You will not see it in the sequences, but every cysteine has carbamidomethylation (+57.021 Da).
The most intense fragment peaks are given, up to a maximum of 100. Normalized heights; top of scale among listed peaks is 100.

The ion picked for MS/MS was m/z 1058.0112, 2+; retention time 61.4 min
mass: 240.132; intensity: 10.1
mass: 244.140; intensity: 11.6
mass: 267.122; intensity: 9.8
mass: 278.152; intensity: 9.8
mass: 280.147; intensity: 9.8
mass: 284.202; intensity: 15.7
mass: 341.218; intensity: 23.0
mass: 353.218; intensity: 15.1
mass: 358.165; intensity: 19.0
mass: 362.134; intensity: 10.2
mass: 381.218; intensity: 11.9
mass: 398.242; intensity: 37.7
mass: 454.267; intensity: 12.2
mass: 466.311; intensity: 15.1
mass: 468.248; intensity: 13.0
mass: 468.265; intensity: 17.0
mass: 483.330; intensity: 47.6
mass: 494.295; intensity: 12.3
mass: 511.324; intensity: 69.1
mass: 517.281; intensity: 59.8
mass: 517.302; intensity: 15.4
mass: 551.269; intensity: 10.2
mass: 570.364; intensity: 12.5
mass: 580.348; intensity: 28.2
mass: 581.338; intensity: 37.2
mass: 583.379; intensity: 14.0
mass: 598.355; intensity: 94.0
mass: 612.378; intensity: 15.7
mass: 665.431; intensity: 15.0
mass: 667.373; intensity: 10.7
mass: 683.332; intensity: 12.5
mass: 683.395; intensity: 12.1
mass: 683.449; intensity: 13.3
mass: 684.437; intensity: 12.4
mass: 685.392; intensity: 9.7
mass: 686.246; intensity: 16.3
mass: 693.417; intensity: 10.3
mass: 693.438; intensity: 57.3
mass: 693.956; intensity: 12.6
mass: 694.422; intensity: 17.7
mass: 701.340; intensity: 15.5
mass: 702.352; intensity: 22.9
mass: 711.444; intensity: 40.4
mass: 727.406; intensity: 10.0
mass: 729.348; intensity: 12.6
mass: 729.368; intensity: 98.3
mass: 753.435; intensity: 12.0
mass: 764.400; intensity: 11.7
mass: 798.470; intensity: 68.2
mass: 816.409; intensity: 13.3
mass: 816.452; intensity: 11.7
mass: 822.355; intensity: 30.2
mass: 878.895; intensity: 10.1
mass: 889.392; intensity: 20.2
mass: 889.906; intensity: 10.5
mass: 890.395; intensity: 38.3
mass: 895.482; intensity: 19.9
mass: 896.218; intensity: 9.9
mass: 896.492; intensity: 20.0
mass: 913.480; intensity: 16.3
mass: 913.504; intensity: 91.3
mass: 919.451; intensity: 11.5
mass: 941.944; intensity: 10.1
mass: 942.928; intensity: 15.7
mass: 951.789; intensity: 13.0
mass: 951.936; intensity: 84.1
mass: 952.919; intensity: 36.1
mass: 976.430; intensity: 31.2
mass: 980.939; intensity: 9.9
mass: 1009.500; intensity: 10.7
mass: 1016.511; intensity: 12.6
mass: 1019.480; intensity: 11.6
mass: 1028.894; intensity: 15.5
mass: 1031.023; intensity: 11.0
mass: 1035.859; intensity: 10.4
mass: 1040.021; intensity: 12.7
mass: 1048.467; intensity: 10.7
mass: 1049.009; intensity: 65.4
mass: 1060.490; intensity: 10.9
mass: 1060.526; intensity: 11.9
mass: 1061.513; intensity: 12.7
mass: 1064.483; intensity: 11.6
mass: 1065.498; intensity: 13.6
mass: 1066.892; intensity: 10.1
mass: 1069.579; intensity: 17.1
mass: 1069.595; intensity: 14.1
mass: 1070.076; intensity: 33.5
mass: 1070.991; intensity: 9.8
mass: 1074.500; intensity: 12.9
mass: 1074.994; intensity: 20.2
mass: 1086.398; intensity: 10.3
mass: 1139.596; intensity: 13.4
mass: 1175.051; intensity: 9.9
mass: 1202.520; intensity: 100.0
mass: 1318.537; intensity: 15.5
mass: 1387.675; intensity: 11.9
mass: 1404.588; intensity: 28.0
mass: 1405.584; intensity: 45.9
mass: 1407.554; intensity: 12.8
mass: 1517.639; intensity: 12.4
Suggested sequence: VIQGLSLSDPESCPDPAAMK, probability 99%
Chemical formula: C89H147N23O32S2 | Theoretical neutral mass: 2114.0024 Da | Precursor mass error: +2.6 ppm | Share of listed intensity explained: 58% | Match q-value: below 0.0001 | Observed mass: 2114.008 Da | Stretches of unproven order: V1-I2, P10-E11, P14-D15, P16-A18, M19-K20
Ions assigned: 1202.520 (y11) | 729.368 (y7) | 598.355 (b6) | 913.504 (b9) | 951.936 (y18²⁺) | 511.324 (b5) | 798.470 (b8) | 1049.009 (precursor-H2O²⁺) | 517.281 (y5) | 693.438 (b7-H2O) | 483.330 (a5) | 1405.584 (y13 M+1) | 711.444 (b7) | 398.242 (b4) | 581.338 (b6-NH3) | 976.430 (y9) | 580.348 (b6-H2O) | 1404.588 (y13) | 341.218 (b3) | 889.392 (y8) | 896.492 (b9-H2O M+1) | 895.482 (b9-H2O) | 694.422 (b7-NH3) | 686.246 (internal PESCPD) | 942.928 (y18-H2O²⁺) | 1139.596 (b11) | 683.449 (a7) | 570.364 (a6) | 1517.639 (y14) | 494.295 (b5-NH3) | 381.218 (b4-NH3) | 878.895 (y17-H2O²⁺) | 278.152 (y2)

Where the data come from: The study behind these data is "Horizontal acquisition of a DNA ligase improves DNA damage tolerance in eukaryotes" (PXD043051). Sample source (organism): Adineta vaga. The sample: material: whole animal soluble protein extract. Proteins were digested with trypsin. Acquired on timsTOF Pro.